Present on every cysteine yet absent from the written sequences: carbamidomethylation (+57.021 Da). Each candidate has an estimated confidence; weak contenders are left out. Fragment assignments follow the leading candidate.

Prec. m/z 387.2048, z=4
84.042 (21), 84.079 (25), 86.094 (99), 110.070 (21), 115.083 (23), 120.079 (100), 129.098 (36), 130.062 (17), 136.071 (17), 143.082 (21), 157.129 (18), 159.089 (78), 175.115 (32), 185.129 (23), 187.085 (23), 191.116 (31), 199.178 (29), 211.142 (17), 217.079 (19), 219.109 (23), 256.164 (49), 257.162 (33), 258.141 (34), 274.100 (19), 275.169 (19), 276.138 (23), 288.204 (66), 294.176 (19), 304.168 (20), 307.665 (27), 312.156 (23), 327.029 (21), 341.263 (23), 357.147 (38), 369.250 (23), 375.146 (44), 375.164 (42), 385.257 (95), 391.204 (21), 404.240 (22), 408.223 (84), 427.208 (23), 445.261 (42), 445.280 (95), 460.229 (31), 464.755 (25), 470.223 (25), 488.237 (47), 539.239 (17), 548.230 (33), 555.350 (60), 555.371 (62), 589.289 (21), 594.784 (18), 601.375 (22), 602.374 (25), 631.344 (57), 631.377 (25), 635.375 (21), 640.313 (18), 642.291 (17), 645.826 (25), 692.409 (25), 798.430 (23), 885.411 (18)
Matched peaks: 120.079 (immonium F), 86.094 (immonium L/I), 408.223 (y3), 256.164 (b3), 84.079 (immonium K-NH3), 645.826 (y10++), 369.250 (b4), 798.430 (y6), 589.289 (y9++), 143.082 (b2), 110.070 (immonium H), 391.204 (y3-NH3), 294.176 (y2)
Possible peptides:
* AALLNQHYQVNFK	0.90
Modifications: none; Molecular formula: C71H108N20O19; Error: -12.8 ppm; Intensity explained: 24%; Bonds covered: 6 of 12; Species: Homo sapiens; Neutral mass: 1544.790 Da; Stretches of unproven order: N5-H7, Y8-V10, F12-K13

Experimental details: The sample was taken from Homo sapiens. The proteins had been digested by trypsin. MS instrument: TripleTOF 5600.